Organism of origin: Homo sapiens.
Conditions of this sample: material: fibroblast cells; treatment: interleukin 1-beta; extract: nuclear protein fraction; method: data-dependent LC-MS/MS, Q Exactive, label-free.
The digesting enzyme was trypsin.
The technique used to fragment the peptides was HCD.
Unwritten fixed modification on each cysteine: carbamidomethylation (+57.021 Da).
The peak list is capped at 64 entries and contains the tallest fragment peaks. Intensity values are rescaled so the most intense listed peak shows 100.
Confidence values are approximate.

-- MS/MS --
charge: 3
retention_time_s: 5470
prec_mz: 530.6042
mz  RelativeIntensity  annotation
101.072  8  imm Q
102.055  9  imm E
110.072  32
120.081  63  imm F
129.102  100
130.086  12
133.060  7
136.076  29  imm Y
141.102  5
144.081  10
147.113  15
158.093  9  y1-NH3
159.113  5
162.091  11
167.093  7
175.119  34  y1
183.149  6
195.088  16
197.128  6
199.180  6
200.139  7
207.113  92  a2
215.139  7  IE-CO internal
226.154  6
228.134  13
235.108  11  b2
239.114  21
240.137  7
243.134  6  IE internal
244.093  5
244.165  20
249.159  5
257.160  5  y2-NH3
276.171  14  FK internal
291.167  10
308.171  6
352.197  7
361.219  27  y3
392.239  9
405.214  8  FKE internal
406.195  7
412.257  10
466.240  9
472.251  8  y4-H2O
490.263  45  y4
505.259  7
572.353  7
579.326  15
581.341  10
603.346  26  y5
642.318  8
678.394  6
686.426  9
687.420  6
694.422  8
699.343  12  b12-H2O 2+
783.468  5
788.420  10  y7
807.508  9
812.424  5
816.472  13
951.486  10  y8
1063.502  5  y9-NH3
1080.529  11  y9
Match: SFFKEYGQIESVR (prob. 0.99)
Formula: C73H108N18O22
Mass error: +1.4 ppm
Intensity explained: 48%
From protein: RNA-binding protein 34 (RBM34, P42696)